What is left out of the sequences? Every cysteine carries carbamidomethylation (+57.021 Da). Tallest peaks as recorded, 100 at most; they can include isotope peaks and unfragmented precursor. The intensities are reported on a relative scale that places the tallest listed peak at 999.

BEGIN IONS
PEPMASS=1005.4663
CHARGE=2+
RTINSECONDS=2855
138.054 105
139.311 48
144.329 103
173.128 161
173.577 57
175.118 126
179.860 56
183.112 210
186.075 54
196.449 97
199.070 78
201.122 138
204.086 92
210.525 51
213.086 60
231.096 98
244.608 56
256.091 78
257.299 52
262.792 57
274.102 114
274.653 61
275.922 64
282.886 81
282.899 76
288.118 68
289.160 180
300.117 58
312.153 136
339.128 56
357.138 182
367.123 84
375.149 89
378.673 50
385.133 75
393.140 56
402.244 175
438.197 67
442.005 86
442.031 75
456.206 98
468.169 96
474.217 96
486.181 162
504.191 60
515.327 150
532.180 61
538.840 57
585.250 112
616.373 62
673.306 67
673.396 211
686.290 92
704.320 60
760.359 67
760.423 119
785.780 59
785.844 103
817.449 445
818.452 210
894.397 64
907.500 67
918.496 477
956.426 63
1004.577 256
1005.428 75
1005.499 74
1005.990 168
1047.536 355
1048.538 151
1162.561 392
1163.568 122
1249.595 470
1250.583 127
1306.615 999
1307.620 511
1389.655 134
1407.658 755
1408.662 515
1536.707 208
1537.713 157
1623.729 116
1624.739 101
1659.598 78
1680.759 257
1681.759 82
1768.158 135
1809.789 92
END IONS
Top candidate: VTEGSETGSDETGSGTLLNR
Estimated confidence: 0.99
Modified residues: none | Chemical formula: C79H132N24O37 | Calculated monoisotopic mass: 2008.9185 Da | Cleavages seen: 18 of 19 | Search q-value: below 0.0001 | Order not fixed by the main ion series: V1-T2
Identified fragments:
ion	m/z
y(1)	175.118
y(2)	289.160
y(3)	402.244
y(4)	515.327
y(5)	616.373
y(6)	673.396
y(7)	760.423
y(8)	817.449
y(9)	918.496
y(10)	1047.536
y(11)	1162.561
y(12)	1249.595
y(13)	1306.615
y(14)	1407.658
y(15)	1536.707
y(16)	1623.729
y(17)	1680.759
y(18)	1809.789
b(2)	201.122
b(5)	474.217
y(14)-H2O	1389.655
b(2)-H2O	183.112
b(3)-H2O	312.153
b(5)-H2O	456.206
b(6)-H2O	585.250
b(7)-H2O	686.290
a(2)	173.128
int. TE-H2O	213.086
int. TE	231.096
int. EGS-H2O	256.091
int. EGS	274.102
int. TEG	288.118
int. TEGS	375.149
y(8) isotope	818.452
y(10) isotope	1048.538
y(11) isotope	1163.568
y(13) isotope	1307.620
y(14) isotope	1408.662
y(15) isotope	1537.713
y(16) isotope	1624.739
y(17) isotope	1681.759

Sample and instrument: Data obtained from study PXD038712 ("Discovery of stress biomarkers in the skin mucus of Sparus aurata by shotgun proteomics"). The biological material was derived from Sparus aurata. Conditions of this sample: material: skin mucus; treatment: hypoxia. Peptides were generated by digestion with trypsin. MS used: Q Exactive.